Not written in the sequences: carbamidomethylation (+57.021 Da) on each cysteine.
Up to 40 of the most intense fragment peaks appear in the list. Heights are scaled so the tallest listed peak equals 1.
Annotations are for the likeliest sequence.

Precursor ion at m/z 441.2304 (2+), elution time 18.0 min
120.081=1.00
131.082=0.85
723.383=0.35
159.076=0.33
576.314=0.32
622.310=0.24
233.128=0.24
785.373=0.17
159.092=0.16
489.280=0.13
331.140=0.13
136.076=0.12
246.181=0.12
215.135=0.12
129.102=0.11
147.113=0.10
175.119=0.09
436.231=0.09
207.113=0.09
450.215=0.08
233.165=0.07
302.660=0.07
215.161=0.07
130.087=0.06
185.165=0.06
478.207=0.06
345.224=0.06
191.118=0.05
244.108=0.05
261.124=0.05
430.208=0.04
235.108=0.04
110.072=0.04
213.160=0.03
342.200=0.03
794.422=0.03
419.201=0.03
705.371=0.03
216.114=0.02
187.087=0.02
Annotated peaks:
y1: 147.113
y2: 246.181
y4: 489.280
y5: 576.314
y6: 723.383
y7: 794.422
b2: 159.076
y1-H2O: 129.102
y1-NH3: 130.087
y6-H2O: 705.371
a2: 131.082
internal-FS-CO: 207.113
internal-GW-CO: 216.114
internal-FS: 235.108
internal-GW: 244.108
internal-SGW: 331.140
internal-SGWV: 430.208
internal-FSGW: 478.207
imm. F: 120.081
imm. W: 159.092
Ranking:
1. SAFSGWVK	very strong
PTMs: none
Monoisotopic mass: 880.4443 Da
Mass error: +2.2 ppm
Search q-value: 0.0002
Observed mass: 880.446 Da
Order taken from the database: G5-W6

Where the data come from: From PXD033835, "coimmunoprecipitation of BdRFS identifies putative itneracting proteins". Derived from Brachypodium distachyon. Proteolysis: trypsin. Mass spectrometer Q Exactive HF, fragmentation HCD.